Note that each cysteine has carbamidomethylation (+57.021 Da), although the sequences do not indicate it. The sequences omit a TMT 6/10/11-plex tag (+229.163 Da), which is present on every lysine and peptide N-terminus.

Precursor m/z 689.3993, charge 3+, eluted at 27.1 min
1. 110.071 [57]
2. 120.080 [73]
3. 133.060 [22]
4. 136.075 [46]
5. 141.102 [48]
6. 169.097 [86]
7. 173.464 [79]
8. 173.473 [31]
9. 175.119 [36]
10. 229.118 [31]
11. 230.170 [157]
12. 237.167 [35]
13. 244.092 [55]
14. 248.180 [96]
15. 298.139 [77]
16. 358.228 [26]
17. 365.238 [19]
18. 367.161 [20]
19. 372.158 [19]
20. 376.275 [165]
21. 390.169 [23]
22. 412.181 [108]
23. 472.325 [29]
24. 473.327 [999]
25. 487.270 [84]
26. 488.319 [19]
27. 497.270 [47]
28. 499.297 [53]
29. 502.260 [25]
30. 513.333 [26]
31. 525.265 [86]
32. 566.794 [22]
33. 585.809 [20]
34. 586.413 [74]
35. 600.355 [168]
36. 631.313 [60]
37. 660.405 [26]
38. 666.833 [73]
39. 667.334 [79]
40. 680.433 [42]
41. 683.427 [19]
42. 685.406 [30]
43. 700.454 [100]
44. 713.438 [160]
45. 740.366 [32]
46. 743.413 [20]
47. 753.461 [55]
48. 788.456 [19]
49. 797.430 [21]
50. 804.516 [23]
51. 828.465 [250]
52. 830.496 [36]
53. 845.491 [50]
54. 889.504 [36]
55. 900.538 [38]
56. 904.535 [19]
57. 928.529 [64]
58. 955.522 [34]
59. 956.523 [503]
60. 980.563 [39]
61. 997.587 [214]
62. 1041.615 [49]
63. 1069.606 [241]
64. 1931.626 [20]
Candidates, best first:
* QELLN(deam)QIPAENLPK, probability 99%
Elemental formula: C87[13C]8H158N20[15N]2O28
Cleavages seen: 12 of 13
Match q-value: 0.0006
Taxon: Chaetomium thermophilum
Precursor neutral mass: 2065.176 Da
Peak assignments: {"473.327": "y2", "956.523": "b6", "828.465": "b5", "1069.606": "b7", "997.587": "y7", "600.355": "b3", "376.275": "y1", "713.438": "b4", "230.170": "intact tag", "412.181": "int PAEN", "700.454": "y4", "169.097": "int PA", "525.265": "int PAENL", "487.270": "b2", "298.139": "int PAE", "586.413": "y3", "928.529": "a6", "244.092": "int N(deam)Q", "499.297": "y7(2+)", "1041.615": "a7", "141.102": "int PA-CO", "980.563": "y7-NH3", "900.538": "y6", "237.167": "y2(2+)", "229.118": "int LN(deam)", "358.228": "b1", "683.427": "y4-NH3"}

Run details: The sample derives from Thermochaetoides thermophila. The sample: strain: CGMCC 3.17990; material: mycelium; medium: CCM medium; time: 3 days growth; temperature: 30, 50 and 55 °C mixed in one TMT set; fraction: 17. The protease used was trypsin. Fragmentation was carried out by HCD, with Q Exactive Plus as the instrument.